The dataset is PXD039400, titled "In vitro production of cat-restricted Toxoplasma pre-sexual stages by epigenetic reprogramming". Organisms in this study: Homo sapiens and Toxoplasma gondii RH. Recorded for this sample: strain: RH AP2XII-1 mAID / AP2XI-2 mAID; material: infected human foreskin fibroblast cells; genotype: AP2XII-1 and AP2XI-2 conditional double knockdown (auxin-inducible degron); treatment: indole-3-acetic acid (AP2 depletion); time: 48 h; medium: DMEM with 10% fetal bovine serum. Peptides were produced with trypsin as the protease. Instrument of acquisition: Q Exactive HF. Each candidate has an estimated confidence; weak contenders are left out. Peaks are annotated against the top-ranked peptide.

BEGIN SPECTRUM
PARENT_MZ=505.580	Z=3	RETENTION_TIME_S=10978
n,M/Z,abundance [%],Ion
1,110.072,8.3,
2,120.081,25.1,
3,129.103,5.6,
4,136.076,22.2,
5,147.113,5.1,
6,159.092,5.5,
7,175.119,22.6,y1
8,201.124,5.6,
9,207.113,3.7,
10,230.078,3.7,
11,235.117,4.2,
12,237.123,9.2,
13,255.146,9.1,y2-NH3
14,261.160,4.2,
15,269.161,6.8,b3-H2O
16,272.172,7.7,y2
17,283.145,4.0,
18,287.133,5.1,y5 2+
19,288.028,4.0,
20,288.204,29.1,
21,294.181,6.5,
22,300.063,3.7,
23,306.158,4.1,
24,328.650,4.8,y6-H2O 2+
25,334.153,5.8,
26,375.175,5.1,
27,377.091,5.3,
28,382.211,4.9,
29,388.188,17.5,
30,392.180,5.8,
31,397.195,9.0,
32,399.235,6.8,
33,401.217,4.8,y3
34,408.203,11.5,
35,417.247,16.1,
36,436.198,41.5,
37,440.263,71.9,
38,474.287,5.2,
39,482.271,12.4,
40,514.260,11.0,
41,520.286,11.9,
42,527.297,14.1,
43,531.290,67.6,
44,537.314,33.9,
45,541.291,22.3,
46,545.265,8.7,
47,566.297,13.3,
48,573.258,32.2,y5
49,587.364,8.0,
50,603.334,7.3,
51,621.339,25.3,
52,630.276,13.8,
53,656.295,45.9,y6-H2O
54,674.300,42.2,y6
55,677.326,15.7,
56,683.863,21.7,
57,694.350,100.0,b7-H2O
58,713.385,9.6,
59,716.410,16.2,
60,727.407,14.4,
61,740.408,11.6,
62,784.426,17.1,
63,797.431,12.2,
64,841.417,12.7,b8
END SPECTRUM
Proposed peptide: TKGPGDRETDGEPR
Reliability: 90%
Molecular formula: C60H99N21O25
Theoretical neutral mass: 1513.7121 Da
Intensity explained: 29%
Bonds covered: 5 of 13
Source protein: DEP domain-containing protein (BN1205_028540, A0A0F7V8F0)
Residues whose order the peaks leave open: T1-E8, D10-G11